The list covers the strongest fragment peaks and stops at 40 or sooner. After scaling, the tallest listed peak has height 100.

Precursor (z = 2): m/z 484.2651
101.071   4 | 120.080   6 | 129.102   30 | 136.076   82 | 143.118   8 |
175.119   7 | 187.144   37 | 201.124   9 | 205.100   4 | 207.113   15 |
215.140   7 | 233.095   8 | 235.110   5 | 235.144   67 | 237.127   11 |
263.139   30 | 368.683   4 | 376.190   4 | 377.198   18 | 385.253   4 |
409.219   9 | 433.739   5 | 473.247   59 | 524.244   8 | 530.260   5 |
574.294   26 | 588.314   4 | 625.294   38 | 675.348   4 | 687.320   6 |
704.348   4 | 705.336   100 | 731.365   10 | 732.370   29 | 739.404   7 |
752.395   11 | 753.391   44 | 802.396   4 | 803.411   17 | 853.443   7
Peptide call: TLKTDFSR, secure
Chemical formula: C42H70N12O14
Monoisotopic mass: 966.5134 Da
Error: +2.3 ppm
Share of listed intensity explained: 24%
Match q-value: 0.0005
Measured neutral mass: 966.516 Da
Order taken from the database: F6-S7
Assigned peaks:
y6: 753.391
y5: 625.294
a2: 187.144
y6 2+: 377.198
y3: 409.219
y4: 524.244
y1: 175.119
b2: 215.140
imm(F): 120.080
y7 2+: 433.739
y6-NH3 2+: 368.683

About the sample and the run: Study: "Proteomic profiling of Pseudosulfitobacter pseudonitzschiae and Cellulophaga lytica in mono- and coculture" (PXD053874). The study's record names Cellulophaga lytica and Pseudosulfitobacter pseudonitzschiae. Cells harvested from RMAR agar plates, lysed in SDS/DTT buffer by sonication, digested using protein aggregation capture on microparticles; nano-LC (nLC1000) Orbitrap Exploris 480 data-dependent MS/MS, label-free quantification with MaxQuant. The sample: material: cells from agar colonies; medium: RMAR agar (1.2% agar). The protease used was trypsin. Precursors were fragmented using HCD; instrument: Orbitrap Exploris 480.